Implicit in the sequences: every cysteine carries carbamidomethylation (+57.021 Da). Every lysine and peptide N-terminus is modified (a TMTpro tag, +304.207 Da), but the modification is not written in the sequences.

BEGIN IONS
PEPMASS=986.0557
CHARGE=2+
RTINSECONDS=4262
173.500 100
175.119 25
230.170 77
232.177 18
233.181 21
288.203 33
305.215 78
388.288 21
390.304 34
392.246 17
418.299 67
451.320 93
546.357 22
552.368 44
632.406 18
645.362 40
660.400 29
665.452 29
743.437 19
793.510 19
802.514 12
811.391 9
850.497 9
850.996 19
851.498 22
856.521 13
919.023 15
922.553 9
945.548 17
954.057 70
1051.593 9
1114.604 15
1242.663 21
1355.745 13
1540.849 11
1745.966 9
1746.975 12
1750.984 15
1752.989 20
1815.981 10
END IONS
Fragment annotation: y1 = 451.320, y2 = 552.368, y3 = 665.452, y4 = 793.510, y5 = 922.553, y6 = 1051.593, b1 = 418.299, b2 = 546.357, b3 = 660.400, b4-64 = 743.437, b5-64 = 856.521, b7-64 = 1114.604, b8-64 = 1242.663, b9-64 = 1355.745, a1 = 390.304, a3 = 632.406, prec-64(2+) = 954.057, whole tag = 305.215
Candidate: LQNM[Oxidation]LEEQLTK
ID confidence: secure
Chemical formula: C73[13C]14H149N17[15N]4O27S
Calculated monoisotopic mass: 1970.1004 Da
Precursor mass error: -1.8 ppm
Matched intensity: 53%
Cleavages seen: 9 of 10
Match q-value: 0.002
Protein match: GRIP1-associated protein 1 (Gripap1, Q9JHZ4)
Protein positions: 791-801
Species: Rattus norvegicus
Measured neutral mass: 1970.097 Da
Stretches of unproven order: M4-L5

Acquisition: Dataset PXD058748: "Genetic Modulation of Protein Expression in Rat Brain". Taxonomy: Rattus norvegicus. Recorded for this sample: material: whole brain. The peptides result from digestion with trypsin. The fragmentation method was HCD, and the measurements were made on Orbitrap Fusion.